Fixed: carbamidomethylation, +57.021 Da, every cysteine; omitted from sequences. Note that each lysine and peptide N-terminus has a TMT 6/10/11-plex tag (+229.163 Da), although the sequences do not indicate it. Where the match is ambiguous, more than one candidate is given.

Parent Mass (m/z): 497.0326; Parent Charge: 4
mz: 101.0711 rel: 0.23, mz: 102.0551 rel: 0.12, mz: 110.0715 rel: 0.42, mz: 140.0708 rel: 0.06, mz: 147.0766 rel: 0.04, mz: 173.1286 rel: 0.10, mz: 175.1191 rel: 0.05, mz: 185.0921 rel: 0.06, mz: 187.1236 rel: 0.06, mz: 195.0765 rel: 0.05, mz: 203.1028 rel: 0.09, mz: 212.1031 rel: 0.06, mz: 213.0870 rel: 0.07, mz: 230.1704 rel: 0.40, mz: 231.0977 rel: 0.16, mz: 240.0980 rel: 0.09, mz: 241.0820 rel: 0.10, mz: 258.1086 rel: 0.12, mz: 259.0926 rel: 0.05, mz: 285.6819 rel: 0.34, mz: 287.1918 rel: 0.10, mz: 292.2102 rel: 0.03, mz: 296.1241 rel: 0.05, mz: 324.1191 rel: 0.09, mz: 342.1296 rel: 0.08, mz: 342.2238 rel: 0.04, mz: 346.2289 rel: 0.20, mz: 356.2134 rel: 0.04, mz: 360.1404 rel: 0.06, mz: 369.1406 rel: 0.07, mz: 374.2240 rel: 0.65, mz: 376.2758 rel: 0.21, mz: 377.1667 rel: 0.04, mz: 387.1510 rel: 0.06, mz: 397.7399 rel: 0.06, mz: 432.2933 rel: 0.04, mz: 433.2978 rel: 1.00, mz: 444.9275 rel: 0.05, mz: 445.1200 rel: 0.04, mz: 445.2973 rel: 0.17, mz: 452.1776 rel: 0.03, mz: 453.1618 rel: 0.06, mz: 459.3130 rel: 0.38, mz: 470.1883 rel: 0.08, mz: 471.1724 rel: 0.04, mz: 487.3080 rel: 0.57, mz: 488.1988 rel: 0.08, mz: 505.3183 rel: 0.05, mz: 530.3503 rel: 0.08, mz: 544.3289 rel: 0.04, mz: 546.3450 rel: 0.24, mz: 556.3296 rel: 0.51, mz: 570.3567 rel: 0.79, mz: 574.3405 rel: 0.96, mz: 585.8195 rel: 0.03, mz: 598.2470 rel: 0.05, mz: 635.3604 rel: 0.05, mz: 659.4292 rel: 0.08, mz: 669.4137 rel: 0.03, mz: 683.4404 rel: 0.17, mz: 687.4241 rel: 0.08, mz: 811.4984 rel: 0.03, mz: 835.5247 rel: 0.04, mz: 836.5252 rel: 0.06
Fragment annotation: 376.2758 (y1 +K), 433.2978 (y2 +G), 570.3567 (y3 +H), 285.6819 (y3++), 683.4404 (y4 +I), 342.2238 (y4++), 811.4984 (y5 +Q), 585.8195 (y8++ +TEE), 287.1918 (b1 +G), 374.2240 (b2 +S), 487.3080 (b3 +I), 574.3405 (b4 +S), 687.4241 (b5 +I), 397.7399 (y5-NH3++), 356.2134 (b2-H2O), 556.3296 (b4-H2O), 669.4137 (b5-H2O), 346.2289 (a2), 459.3130 (a3), 546.3450 (a4), 659.4292 (a5), 203.1028 (int TE-CO), 213.0870 (int TE-H2O), 231.0977 (int TE), 240.0980 (int EQ-H2O), 241.0820 (int EE-H2O), 258.1086 (int EQ), 259.0926 (int EE), 342.1296 (int TEE-H2O), 360.1404 (int TEE), 369.1406 (int EEQ-H2O), 387.1510 (int EEQ), 488.1988 (int QTEE), 101.0711 (imm(Q)), 102.0551 (imm(E)), 110.0715 (imm(H)), 230.1704 (whole tag)
Peptide: GSISIQTEEQIHGK
Confidence in the match: 0.99
Alternative assignments: none
Modified residues: only the fixed ones
Chemical formula: C80[13C]8H147N21[15N]2O28
Calculated mass: 1984.0995 Da
Precursor error: +0.9 ppm
Bonds covered: 11 of 13
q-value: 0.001
Source protein: Semenogelin-2 (SEMG2, Q02383)
Taxon: Homo sapiens
Neutral mass: 1984.101 Da

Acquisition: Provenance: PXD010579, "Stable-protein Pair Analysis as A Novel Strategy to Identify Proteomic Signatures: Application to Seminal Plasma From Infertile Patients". Sample origin: Homo sapiens. The sample: material: seminal plasma. The digest was prepared with trypsin. Fragment spectra were generated by HCD and measured on LTQ Orbitrap Velos.